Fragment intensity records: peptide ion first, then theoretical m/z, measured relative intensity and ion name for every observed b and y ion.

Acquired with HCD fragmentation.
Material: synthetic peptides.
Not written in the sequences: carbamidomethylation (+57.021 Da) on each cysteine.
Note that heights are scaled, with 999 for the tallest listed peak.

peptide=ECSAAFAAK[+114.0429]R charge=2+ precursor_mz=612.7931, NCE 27
175.119 100 y1
290.081 240 b2
377.113 80 b3
389.222 20 y6²⁺
417.257 110 y2
424.741 20 y7²⁺
448.150 50 b4
468.257 20 y8²⁺
488.294 320 y3
519.187 80 b5
548.272 70 y9²⁺
559.331 669 y4
666.255 40 b6
706.399 999 y5
777.437 769 y6
848.474 350 y7
935.506 719 y8

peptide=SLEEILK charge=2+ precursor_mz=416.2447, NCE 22
147.113 50 y1
201.123 280 b2
260.197 40 y2
330.166 20 b3
372.729 60 y6²⁺
373.281 20 y3
459.209 20 b4
502.324 90 y4
572.293 20 b5
631.366 999 y5
744.450 50 y6

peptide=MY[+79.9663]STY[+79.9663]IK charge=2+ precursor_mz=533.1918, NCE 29
147.113 200 y1
260.197 140 y2
375.077 450 b2
462.109 60 b3
503.227 140 y3
604.274 140 y4
691.306 999 y5
934.336 819 y6

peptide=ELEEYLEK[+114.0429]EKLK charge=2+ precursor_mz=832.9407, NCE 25
147.113 250 y1
243.134 260 b2
260.197 320 y2
372.177 250 b3
388.292 230 y3
501.219 260 b4
501.303 20 y7²⁺
517.334 210 y4
582.835 170 y8²⁺
647.356 380 y9²⁺
664.282 260 b5
703.346 90 b10²⁺
711.877 999 y10²⁺
759.472 470 y5
759.888 150 b11²⁺
768.419 350 y11²⁺
777.367 200 b6
888.515 659 y6
906.409 120 b7
1001.599 739 y7
1148.547 80 b8
1164.662 599 y8
1277.590 140 b9
1293.705 340 y9
1405.685 110 b10
1422.747 240 y10
1518.769 190 b11

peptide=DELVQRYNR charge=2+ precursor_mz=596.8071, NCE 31
175.119 160 y1
245.077 270 b2
289.162 30 y2
358.161 200 b3
368.696 20 y5²⁺
418.230 40 y6²⁺
452.225 70 y3
457.229 40 b4
474.772 380 y7²⁺
539.294 999 y8²⁺
736.385 20 y5
741.389 30 b6
904.452 30 b7
1018.495 90 b8

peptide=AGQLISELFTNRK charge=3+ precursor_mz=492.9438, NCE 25
129.066 150 b2
257.124 260 b3
333.190 20 y5²⁺
370.208 80 b4
389.732 40 y6²⁺
417.257 10 y3
454.253 40 y7²⁺
483.293 20 b5
497.769 460 y8²⁺
518.305 60 y4
554.311 809 y9²⁺
610.854 999 y10²⁺
665.373 90 y5
674.883 280 y11²⁺
703.394 430 y12²⁺
778.457 30 y6
907.500 10 y7
994.532 60 y8

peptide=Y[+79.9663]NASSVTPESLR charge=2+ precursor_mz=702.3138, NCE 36
175.119 200 y1
288.203 50 y2
351.693 20 y6²⁺
358.080 799 b2
375.235 210 y3
429.117 430 b3
504.278 40 y4
516.149 20 b4
601.330 999 y5
702.378 829 y6
801.446 340 y7
888.479 649 y8
975.511 809 y9
1046.548 390 y10

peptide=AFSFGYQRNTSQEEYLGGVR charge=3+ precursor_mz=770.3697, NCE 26
175.119 35 y1
219.113 360 b2
306.145 197 b3
331.209 35 y3
388.230 279 y4
453.213 12 b4
501.314 186 y5
510.235 23 b5
525.764 35 y9²⁺
569.280 23 y10²⁺
586.778 23 b10²⁺
630.294 23 b11²⁺
664.378 256 y6
676.826 23 y12²⁺
694.323 23 b12²⁺
754.876 116 y13²⁺
758.844 46 b13²⁺
793.420 197 y7
818.906 197 y14²⁺
823.366 46 b14²⁺
900.437 232 y15²⁺
904.897 12 b15²⁺
922.463 232 y8
928.948 883 y16²⁺
957.458 23 b8
1002.482 441 y17²⁺
1045.998 999 y18²⁺
1050.521 128 y9
1071.501 23 b9
1137.553 70 y10
1172.548 23 b10
1238.601 12 y11
1259.580 35 b11

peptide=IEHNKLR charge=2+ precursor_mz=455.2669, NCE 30
175.119 130 y1
243.134 70 b2
288.203 50 y2
334.204 999 y5²⁺
380.193 80 b3
398.725 260 y6²⁺
416.298 60 y3
530.341 300 y4
667.400 430 y5
735.415 10 b6
796.442 130 y6

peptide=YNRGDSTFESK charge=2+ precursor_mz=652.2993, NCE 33
147.113 500 y1
234.145 999 y2
278.114 30 b2
363.187 180 y3
397.675 30 b7²⁺
434.215 80 b3
510.256 110 y4
513.746 20 y9²⁺
535.731 20 b9²⁺
570.768 50 y10²⁺
606.263 340 b5
611.304 280 y5
693.295 100 b6
698.336 110 y6
794.343 460 b7
870.384 70 y8
941.411 519 b8
1070.454 939 b9
1157.486 250 b10

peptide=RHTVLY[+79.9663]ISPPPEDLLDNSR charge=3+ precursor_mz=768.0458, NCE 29
175.119 60 y1
294.167 60 b2
376.194 100 y3
425.702 569 b6²⁺
482.244 60 b7²⁺
491.221 40 y4
494.283 90 b4
525.760 90 b8²⁺
529.759 170 y9²⁺
574.287 150 b9²⁺
578.286 799 y10²⁺
604.305 70 y5
607.367 210 b5
626.812 999 y11²⁺
717.389 60 y6
832.416 120 y7
850.397 130 b6
961.458 60 y8
963.481 120 b7
1050.513 300 b8
1058.511 440 y9
1155.564 440 y10
1252.617 230 y11

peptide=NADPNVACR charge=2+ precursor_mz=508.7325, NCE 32
175.119 60 y1
186.087 420 b2
301.114 160 b3
335.150 60 y2
358.679 290 y6²⁺
406.187 190 y3
416.193 40 y7²⁺
505.255 90 y4
619.298 80 y5
716.351 999 y6
831.378 250 y7
902.415 30 y8